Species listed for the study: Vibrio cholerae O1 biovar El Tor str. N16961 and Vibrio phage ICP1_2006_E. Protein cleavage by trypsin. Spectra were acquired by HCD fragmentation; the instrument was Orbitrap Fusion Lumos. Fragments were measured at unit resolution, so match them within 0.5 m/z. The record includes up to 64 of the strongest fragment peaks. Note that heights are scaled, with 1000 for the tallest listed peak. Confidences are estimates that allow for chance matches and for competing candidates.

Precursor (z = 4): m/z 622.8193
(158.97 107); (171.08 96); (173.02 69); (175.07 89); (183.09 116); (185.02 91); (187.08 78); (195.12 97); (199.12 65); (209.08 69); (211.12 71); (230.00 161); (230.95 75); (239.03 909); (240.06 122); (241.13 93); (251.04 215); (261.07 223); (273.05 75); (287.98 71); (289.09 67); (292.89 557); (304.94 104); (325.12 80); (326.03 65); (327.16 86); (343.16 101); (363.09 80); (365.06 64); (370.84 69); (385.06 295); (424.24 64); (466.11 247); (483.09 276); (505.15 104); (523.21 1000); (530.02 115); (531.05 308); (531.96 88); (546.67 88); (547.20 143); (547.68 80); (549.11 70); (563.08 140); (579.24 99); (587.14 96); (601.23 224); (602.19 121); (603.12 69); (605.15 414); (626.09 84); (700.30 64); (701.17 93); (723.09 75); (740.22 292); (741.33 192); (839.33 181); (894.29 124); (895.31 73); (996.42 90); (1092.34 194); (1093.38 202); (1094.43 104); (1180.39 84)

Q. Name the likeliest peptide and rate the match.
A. {"TGEKPINVVGGDAASPTGHVGHTMR": "high"}

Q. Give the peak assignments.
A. 158.97 is b2, 175.07 is y1, 273.05 is y4(2+), 370.84 is b7(2+), 546.67 is y10(2+), 601.23 is y5, 626.09 is b6 or y12(2+), 700.30 is y6, 740.22 is b7, 839.33 is b8, 894.29 is y8, 895.31 is y8 13C, 1092.34 is y10

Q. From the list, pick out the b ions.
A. b2, b7 and b8.

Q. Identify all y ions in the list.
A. y1, y4, y5, y6, y8 and y10.

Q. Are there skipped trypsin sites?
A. Missed cleavages: none.

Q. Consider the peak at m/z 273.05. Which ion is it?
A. That peak, m/z 273.05, is y4(2+): the last 4 residues (HTMR), charge 2+.